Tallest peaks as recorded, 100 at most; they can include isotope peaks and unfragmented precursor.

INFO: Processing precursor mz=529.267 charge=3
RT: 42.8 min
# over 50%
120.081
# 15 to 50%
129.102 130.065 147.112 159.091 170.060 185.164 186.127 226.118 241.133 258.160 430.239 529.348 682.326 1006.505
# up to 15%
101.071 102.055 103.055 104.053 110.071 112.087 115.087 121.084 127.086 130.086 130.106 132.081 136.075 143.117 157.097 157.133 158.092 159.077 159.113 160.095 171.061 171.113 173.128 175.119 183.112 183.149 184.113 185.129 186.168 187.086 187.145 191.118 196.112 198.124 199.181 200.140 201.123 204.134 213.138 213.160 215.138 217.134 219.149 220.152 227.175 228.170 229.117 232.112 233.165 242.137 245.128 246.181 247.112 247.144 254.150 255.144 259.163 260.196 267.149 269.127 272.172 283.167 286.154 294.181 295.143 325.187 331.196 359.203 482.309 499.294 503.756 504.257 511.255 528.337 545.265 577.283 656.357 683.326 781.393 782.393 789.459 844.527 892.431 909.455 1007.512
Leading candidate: WVFFPQVHDASPR (very high, 99%)
Modifications: none; Monoisotopic mass: 1584.7837 Da; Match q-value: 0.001; Residues the ladder does not order: W1-V2
Fragment ions:
175.119 → y1
272.172 → y2
359.203 → y3
430.239 → y4
545.265 → y5
682.326 → y6
781.393 → y7
909.455 → y8
1006.505 → y9
503.756 → y9²⁺
286.154 → b2
158.092 → y1-NH3
255.144 → y2-NH3
892.431 → y8-NH3
258.160 → a2
159.077 → AS internal
198.124 → PQ-CO internal
217.134 → FP-CO internal
219.149 → VF-CO internal
226.118 → PQ internal
245.128 → FP internal
247.144 → VF internal
267.149 → FF-CO internal
295.143 → FF internal
325.187 → PQV internal
101.071 → immonium Q
110.071 → immonium H
112.087 → immonium R-NH3
120.081 → immonium F
159.091 → immonium W
121.084 → immonium F isotope
160.095 → immonium W isotope
220.152 → VF-CO internal isotope
259.163 → a2 isotope
504.257 → y9²⁺ isotope
683.326 → y6 isotope
782.393 → y7 isotope
1007.512 → y9 isotope

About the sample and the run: Sample origin: Prorocentrum donghaiense. Sample details: material: cells (field phytoplankton); setting: coastal sea, dinoflagellate bloom area; extract: tryptic peptides, high-pH reversed-phase fraction. Enzyme: trypsin. Run on Q Exactive HF, fragmented with HCD.